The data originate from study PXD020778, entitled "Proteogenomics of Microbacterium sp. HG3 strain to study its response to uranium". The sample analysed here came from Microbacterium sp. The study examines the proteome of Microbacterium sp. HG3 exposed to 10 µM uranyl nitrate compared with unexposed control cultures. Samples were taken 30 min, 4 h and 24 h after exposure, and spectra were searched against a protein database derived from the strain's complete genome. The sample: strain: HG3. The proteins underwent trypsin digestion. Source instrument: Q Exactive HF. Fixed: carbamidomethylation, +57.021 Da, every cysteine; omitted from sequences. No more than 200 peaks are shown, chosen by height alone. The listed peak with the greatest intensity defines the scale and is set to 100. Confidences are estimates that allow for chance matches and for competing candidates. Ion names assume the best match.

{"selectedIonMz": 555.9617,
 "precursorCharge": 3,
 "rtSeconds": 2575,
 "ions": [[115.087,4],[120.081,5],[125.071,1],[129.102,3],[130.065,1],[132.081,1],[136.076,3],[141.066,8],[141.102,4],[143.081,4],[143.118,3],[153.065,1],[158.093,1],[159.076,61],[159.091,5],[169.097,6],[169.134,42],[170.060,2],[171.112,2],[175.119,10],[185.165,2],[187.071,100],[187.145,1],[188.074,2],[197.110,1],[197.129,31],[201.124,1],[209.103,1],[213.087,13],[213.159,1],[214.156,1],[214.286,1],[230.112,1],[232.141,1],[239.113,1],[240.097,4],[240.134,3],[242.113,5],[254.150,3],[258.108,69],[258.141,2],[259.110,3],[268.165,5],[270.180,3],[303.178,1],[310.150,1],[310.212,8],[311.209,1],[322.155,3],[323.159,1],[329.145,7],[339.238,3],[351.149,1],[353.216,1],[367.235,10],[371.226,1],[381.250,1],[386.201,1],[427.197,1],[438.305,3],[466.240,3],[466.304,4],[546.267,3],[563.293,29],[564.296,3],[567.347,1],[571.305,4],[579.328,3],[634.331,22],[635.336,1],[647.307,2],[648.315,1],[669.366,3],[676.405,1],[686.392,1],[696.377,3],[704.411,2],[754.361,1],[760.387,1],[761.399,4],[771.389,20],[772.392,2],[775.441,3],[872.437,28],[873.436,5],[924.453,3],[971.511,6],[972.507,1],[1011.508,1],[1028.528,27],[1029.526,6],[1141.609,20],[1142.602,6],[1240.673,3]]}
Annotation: 175.119 is y1 | 303.178 is y2 | 466.240 is y3 | 563.293 is y4 | 634.331 is y5 | 771.389 is y6 | 386.201 is y6++ | 872.437 is y7 | 971.511 is y8 | 1028.528 is y9 | 1141.609 is y10 | 571.305 is y10++ | 1240.673 is y11 | 669.366 is y12++ | 187.071 is b2 | 258.108 is b3 | 329.145 is b4 | 158.093 is y1-NH3 | 546.267 is y4-NH3 | 754.361 is y6-NH3 | 1011.508 is y9-NH3 | 696.377 is y13-NH3++ | 240.097 is b3-H2O | 159.076 is a2 | 230.112 is a3 | 115.087 is AA-CO internal | 141.102 is AP-CO internal | 143.081 is AA internal | 143.118 is LG-CO internal | 169.097 is AP internal | 169.134 is PV-CO internal | 171.112 is LG internal | 185.165 is VL-CO internal | 197.129 is PV internal | 201.124 is VT internal | 209.103 is HA internal | 213.159 is VL internal | 239.113 is TH internal | 240.134 is AAP internal | 268.165 is APV internal | 270.180 is VLG internal | 310.150 is THA internal | 310.212 is PVL internal | 367.235 is PVLG internal | 371.226 is LGVT internal | 381.250 is APVL internal | 466.304 is PVLGV internal | 567.347 is PVLGVT internal | 136.076 is Imm-Y | 188.074 is b2 isotope | 259.110 is b3 isotope | 564.296 is y4 isotope | 635.336 is y5 isotope | 772.392 is y6 isotope | 873.436 is y7 isotope | 972.507 is y8 isotope | 1029.526 is y9 isotope
Peptide candidates:
- DAAAPVLGVTHAPYQR [99%]
Elemental formula: C74H116N22O22; Precursor mass error: -0.1 ppm; Intensity explained: 86%; Bonds covered: 14 of 15; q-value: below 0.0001; Residues whose order the peaks leave open: D1-A2